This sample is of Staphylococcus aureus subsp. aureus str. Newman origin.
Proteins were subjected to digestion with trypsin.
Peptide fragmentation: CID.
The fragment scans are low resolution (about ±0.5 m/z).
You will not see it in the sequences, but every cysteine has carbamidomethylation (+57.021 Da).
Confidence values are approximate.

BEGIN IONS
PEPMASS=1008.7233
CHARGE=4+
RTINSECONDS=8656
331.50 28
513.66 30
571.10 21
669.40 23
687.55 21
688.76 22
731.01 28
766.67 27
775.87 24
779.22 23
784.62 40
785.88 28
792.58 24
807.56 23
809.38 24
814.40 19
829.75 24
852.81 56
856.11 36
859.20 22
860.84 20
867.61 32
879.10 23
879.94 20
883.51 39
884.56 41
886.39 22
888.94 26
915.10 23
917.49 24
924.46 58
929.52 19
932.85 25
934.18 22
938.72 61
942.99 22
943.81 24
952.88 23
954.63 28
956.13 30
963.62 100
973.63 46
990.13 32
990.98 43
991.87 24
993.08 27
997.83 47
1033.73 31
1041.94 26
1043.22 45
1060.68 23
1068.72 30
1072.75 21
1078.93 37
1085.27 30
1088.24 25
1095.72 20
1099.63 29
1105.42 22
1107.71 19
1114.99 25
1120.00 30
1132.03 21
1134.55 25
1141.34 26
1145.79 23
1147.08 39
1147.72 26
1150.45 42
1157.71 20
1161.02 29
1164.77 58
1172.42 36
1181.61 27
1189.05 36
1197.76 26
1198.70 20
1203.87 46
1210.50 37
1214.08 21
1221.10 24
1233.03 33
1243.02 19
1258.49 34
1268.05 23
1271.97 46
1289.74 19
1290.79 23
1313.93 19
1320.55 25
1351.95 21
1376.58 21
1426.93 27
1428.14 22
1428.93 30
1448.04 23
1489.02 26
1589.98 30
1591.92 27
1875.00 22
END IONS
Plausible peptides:
- TAAEQVDYLEQLVDK[+8.0142]YPIITIEDGM[+15.9949]DENDWDGWK[+8.0142] (uncertain)
Neutral mass: 4030.864 Da
Fragment matches:
y11(2+): 688.76
y6: 814.40
y14(2+): 867.61
b18(2+): 1043.22
b19(2+): 1099.63
b20-H2O(2+): 1141.34
b20(2+): 1150.45
y19(2+): 1161.02
y9: 1172.42
b21-H2O(2+): 1197.76
y11: 1376.58
b16: 1875.00